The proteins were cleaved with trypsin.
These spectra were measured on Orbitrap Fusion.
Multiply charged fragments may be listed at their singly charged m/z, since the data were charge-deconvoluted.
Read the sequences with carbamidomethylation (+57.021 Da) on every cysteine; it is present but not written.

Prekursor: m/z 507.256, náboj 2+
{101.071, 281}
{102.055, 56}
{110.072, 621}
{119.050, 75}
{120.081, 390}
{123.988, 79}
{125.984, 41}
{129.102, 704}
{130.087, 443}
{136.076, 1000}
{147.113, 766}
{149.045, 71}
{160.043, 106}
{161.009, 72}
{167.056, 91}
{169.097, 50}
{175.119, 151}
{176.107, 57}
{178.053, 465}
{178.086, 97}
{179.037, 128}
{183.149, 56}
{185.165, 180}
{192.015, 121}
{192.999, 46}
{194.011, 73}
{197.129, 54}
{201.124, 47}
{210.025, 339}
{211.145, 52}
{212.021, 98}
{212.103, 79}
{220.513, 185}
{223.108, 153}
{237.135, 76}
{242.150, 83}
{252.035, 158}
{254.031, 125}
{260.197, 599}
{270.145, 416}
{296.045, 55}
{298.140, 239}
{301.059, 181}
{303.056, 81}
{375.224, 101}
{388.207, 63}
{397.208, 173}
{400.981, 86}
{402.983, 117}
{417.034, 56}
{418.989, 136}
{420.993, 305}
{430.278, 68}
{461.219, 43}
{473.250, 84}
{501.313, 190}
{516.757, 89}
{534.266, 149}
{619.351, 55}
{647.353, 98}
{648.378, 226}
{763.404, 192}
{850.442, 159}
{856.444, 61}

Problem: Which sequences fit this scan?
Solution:
1. YSDFAAAIR, probability 99%

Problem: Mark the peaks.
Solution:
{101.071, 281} n/a
{102.055, 56} n/a
{110.072, 621} n/a
{119.050, 75} n/a
{120.081, 390} immonium F
{123.988, 79} n/a
{125.984, 41} n/a
{129.102, 704} n/a
{130.087, 443} n/a
{136.076, 1000} immonium Y
{147.113, 766} n/a
{149.045, 71} n/a
{160.043, 106} n/a
{161.009, 72} n/a
{167.056, 91} n/a
{169.097, 50} n/a
{175.119, 151} y1+
{176.107, 57} n/a
{178.053, 465} n/a
{178.086, 97} n/a
{179.037, 128} n/a
{183.149, 56} n/a
{185.165, 180} n/a
{192.015, 121} n/a
{192.999, 46} n/a
{194.011, 73} n/a
{197.129, 54} n/a
{201.124, 47} n/a
{210.025, 339} n/a
{211.145, 52} n/a
{212.021, 98} n/a
{212.103, 79} n/a
{220.513, 185} n/a
{223.108, 153} a2+
{237.135, 76} n/a
{242.150, 83} n/a
{252.035, 158} n/a
{254.031, 125} n/a
{260.197, 599} n/a
{270.145, 416} n/a
{296.045, 55} n/a
{298.140, 239} n/a
{301.059, 181} n/a
{303.056, 81} n/a
{375.224, 101} n/a
{388.207, 63} n/a
{397.208, 173} n/a
{400.981, 86} n/a
{402.983, 117} n/a
{417.034, 56} n/a
{418.989, 136} n/a
{420.993, 305} n/a
{430.278, 68} y4+
{461.219, 43} n/a
{473.250, 84} n/a
{501.313, 190} y5+
{516.757, 89} n/a
{534.266, 149} n/a
{619.351, 55} n/a
{647.353, 98} n/a
{648.378, 226} y6+
{763.404, 192} y7+
{850.442, 159} y8+
{856.444, 61} n/a

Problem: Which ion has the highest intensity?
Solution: That peak, m/z 136.076, is immonium Y: the immonium ion of tyrosine.

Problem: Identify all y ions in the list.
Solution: y1, y4, y5, y6, y7 and y8.